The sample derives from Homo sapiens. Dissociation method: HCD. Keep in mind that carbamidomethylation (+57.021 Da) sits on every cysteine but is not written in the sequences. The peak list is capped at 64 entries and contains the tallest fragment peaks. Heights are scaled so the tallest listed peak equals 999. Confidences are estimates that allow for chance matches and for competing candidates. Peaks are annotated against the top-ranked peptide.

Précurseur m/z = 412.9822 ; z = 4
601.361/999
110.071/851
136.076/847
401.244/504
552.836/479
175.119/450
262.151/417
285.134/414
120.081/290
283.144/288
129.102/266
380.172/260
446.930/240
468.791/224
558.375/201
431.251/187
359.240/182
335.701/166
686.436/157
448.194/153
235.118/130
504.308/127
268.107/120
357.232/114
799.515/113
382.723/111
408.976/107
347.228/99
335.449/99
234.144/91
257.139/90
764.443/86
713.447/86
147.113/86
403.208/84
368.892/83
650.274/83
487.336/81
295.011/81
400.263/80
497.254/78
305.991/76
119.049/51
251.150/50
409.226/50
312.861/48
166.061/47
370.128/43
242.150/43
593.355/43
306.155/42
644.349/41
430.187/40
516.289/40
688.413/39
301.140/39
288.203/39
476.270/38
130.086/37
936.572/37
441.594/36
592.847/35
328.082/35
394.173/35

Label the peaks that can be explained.
110.071 H immonium | 120.081 F immonium | 136.076 Y immonium | 235.118 internal HP | 242.150 internal LQ | 251.150 internal HL | 257.139 internal FH-CO | 283.144 a2 | 285.134 internal FH | 306.155 internal PAH | 312.861 y8(3+) | 335.449 y12(4+) | 368.892 y10(3+) | 400.263 y7(2+) | 401.244 y11(3+) | 403.208 internal HPPA | 430.187 b3-H2O | 446.930 y12(3+) | 448.194 b3 | 468.791 y8(2+) | 487.336 y4 | 504.308 y9(2+) | 552.836 y10(2+) | 558.375 y5 | 592.847 y11-NH3(2+) | 601.361 y11(2+) | 644.349 internal PPAHLQ | 686.436 y6 | 799.515 y7 | 936.572 y8

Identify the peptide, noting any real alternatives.
- YFHPPAHLQARLKA: firm, 99%